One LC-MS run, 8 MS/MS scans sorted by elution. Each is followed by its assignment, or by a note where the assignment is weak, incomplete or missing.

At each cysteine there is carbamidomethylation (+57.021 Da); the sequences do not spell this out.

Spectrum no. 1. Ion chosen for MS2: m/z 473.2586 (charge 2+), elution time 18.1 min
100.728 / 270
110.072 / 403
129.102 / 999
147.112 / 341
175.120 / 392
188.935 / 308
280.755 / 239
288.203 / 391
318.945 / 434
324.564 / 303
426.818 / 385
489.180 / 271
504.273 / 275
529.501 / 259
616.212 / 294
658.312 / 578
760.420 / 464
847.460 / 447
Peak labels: -
Match: unassigned

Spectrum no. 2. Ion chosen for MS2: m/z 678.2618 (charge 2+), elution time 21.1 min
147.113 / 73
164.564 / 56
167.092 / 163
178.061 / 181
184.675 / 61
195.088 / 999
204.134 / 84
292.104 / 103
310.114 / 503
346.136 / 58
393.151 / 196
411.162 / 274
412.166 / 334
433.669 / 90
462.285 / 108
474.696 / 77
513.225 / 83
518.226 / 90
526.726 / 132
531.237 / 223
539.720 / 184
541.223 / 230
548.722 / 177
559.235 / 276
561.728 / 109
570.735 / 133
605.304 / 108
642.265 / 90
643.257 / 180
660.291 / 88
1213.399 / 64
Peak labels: -
Match: no reliable match

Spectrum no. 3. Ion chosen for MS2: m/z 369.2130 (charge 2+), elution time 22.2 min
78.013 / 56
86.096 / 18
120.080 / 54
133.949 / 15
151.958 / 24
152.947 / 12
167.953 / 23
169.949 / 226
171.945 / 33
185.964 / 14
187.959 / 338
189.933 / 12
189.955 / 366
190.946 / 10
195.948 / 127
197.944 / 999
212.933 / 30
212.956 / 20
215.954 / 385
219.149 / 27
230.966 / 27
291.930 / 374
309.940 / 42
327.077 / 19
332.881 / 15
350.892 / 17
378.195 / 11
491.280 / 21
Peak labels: -
Match: unidentified

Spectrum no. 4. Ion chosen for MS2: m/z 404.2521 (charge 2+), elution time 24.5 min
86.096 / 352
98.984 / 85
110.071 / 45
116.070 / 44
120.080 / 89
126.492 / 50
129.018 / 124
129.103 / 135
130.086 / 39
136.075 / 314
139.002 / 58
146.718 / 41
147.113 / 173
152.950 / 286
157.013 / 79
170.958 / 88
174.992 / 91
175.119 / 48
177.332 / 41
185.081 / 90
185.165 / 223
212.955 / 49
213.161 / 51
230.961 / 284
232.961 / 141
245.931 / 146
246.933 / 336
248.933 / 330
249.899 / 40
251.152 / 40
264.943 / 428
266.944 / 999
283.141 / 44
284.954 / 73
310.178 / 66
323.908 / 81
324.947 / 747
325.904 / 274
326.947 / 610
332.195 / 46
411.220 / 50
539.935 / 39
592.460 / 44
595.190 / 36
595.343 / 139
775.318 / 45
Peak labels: imm. L/I = 86.096 | y1-H2O = 129.103 | y1-NH3 = 130.086 | imm. Y = 136.075 | y1 = 147.113 | a2 = 185.165 | b2 = 213.161 | y2 = 310.178 | y3 = 411.220 | y5 = 595.343
Match: VILATYK 40%

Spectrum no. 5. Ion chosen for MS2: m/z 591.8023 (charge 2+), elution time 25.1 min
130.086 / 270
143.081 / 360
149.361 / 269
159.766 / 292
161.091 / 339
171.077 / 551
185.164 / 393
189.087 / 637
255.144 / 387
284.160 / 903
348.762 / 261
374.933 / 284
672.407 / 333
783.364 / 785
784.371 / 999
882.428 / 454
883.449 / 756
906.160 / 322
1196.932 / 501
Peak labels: -
Match: no reliable match

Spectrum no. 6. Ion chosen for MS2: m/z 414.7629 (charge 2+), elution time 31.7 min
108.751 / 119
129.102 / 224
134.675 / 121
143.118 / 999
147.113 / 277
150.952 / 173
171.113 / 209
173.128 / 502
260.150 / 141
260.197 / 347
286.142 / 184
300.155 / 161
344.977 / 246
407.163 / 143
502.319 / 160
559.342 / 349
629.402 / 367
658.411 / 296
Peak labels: y1-H2O = 129.102 | a2 = 143.118 | y1 = 147.113 | b2 = 171.113 | y2 = 260.197 | internal VGE = 286.142 | internal GEI = 300.155 | y4 = 502.319 | y5 = 559.342 | y6 = 658.411
Match: GLVGEIIK 90%
Mods: none; Chemical formula: C38H69N9O11; Bonds covered: 5 of 7; Order not fixed by the main ion series: G1-L2, E5-I6

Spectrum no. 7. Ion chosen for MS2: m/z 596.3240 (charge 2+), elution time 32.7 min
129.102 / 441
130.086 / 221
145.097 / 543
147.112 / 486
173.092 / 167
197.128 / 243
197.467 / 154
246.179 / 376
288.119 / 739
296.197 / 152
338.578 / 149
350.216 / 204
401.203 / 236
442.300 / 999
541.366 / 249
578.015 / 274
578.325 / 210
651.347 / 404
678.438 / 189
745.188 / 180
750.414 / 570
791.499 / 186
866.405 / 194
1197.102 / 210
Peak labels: -
Match: no confident match
A peptide near this m/z would explain some peaks: TADLLHVPVVK, charge 2, m/z 596.36; its peaks: y1 = 147.112 | b2 = 173.092 | y2 = 246.179 | b3 = 288.119 | b4 = 401.203 | y4 = 442.300 | b6 = 651.347 | b7 = 750.414

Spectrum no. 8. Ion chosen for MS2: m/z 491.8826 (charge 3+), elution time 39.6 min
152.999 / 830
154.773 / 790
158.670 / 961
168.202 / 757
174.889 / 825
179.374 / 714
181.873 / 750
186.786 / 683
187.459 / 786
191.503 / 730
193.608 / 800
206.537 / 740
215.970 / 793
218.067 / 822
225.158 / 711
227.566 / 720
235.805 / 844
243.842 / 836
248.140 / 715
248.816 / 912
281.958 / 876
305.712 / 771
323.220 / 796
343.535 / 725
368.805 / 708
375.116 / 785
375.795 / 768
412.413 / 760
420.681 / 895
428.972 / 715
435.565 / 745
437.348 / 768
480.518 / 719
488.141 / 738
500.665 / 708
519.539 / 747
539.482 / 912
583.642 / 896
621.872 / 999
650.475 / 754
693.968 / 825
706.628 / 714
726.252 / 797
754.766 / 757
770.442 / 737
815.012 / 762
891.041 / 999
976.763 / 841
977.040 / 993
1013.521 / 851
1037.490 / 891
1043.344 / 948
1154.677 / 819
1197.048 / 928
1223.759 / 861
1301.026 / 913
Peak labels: -
Match: unidentified

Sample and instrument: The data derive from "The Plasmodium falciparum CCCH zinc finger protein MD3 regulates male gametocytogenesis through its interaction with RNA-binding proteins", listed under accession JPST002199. The study asks how the CCCH zinc finger protein MD3 controls male gametocyte development in Plasmodium falciparum. Proximity labelling (BioID) of MD3 in gametocytes, followed by mass spectrometry of the biotinylated proteins, was used to map its interaction network. BioID proximity labelling in gametocytes, streptavidin enrichment of biotinylated proteins, then LC-MS/MS proteomics. The sample: organism: Plasmodium falciparum. Enzyme: trypsin. The method of fragmentation was HCD.